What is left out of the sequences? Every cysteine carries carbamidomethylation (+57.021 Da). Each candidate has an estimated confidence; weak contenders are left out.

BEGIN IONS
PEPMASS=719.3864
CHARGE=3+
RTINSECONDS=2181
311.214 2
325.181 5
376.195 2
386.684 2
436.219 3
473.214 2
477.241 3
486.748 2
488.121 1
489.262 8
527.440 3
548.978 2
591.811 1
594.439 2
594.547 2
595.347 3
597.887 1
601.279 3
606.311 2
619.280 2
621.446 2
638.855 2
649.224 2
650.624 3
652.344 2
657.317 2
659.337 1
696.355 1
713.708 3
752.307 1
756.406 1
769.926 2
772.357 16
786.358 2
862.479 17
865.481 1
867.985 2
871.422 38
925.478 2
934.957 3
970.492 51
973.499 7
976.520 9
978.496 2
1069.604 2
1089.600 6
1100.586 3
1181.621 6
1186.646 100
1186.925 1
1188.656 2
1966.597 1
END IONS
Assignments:
- y3 +SNR, 376.195
- y5 +YL, 652.344
- y7 +PI, 862.479
- y8 +N, 976.520
- y9 +L, 1089.600
- y10 +P, 1186.646
- b4, 473.214
- b7 +ALD, 772.357
- b7++, 386.684
- b8 +V, 871.422
- b8++, 436.219
- b9 +V, 970.492
- b17-H2O++, 925.478
- precursor-NH3+++, 713.708
Best candidate: HYTAALDVVPLNPIYLSNR, confident
Modifications: none; Theoretical neutral mass: 2155.1426 Da; Explained intensity: 73%; Bonds covered: 9 of 18; Protein match: STI1 domain-containing protein (PDIGIT_LOCUS1198, A0A9W4XDS8); Organism: Periconia digitata; Order not fixed by the main ion series: H1-A4, A5-D7, P13-I14, Y15-L16, S17-R19

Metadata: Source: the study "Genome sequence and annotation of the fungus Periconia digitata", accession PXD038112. The biological material was derived from Periconia digitata. Sample conditions: strain: Y3 (CNCM I-4278); material: mycelium. Digestion enzyme: trypsin. Data were collected on timsTOF Pro.